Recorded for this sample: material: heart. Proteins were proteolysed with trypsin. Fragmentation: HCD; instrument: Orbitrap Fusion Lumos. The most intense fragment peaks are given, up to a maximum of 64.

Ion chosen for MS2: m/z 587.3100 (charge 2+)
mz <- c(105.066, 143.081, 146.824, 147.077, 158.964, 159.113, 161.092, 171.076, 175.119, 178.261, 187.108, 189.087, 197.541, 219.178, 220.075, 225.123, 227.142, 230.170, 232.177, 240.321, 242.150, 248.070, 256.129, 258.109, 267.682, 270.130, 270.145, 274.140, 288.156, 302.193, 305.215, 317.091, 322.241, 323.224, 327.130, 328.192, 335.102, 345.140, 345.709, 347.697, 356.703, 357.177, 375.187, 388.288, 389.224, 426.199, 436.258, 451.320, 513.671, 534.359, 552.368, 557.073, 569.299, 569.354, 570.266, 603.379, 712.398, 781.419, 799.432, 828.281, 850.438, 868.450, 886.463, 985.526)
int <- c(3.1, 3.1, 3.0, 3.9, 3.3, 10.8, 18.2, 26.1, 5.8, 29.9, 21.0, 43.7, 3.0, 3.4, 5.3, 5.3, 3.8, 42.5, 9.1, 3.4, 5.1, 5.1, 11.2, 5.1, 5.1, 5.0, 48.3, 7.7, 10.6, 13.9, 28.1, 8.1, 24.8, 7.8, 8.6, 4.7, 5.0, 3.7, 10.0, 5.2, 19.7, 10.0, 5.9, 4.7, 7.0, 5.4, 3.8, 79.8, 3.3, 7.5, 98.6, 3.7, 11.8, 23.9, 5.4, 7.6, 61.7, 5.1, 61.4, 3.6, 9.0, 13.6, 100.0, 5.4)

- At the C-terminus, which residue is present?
  Lysine (K).

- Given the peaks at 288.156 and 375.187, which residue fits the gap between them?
  The gap amounts to 87.031; the matching residue is serine (S) at residue mass 87.032.

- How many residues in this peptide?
  Residues: 8.

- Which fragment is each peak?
  y1 +K(+304.21)	451.320
y2 +T	552.368
y3 +C(+57.02)	712.398
y4 +S	799.432
y5 +S	886.463
y6 +V	985.526
b2 +TS	189.087
b3 +V	288.156
b4 +S	375.187
y2-H2O	534.359
y4-H2O	781.419
y5-H2O	868.450
b2-H2O	171.076
b3-H2O	270.145
b4-H2O	357.177
a2	161.092
int(SV-CO)	159.113
int(SV)	187.108
int(SC(+57.02)-CO)	220.075
int(SC(+57.02))	248.070
int(SVS-H2O)	256.129
int(SVS)	274.140
int(SSC(+57.02)-H2O)	317.091
int(SSC(+57.02))	335.102
intact tag	305.215

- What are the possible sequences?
  TSVSSC(+57.02)TK(+304.21)
Posterior probability: 99%

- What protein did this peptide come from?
  2-oxoglutarate dehydrogenase-like, mitochondrial (Ogdhl, E9Q7L0), residues 99 to 106.

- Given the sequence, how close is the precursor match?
  m/z (calc) = 587.3089; error = +1.9 ppm.